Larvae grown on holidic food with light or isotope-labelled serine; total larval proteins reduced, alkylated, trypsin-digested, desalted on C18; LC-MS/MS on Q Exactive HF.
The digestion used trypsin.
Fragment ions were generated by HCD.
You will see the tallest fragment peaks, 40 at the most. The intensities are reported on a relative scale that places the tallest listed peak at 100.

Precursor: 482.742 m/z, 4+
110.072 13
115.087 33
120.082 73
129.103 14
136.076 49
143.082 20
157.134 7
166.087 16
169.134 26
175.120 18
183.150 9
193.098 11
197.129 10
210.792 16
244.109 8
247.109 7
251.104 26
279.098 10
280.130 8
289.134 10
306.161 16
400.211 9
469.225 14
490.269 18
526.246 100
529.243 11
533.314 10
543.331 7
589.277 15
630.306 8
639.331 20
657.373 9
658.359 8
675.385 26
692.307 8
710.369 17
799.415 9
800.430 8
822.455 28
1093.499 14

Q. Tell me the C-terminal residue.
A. The residue is arginine (R).

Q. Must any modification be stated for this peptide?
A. Negative.

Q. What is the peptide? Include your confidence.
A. DYLHYSKDPVAIGYMR
ID confidence: very high

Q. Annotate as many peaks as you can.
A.
y1	175.120
y2	306.161
y3	469.225
y4	526.246
y5	639.331
y6	710.369
b2	279.098
b4	529.243
b5	692.307
y2-NH3	289.134
a2	251.104
int(PV-CO)	169.134
int(PV)	197.129
immonium H	110.072
immonium Y	136.076

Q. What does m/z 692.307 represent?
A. Identity of m/z 692.307: b5 - the first 5 residues (DYLHY), charge 1+.

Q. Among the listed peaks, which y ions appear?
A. y1, y2, y3, y4, y5 and y6.

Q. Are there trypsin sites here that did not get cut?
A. Yes, 1: after K7.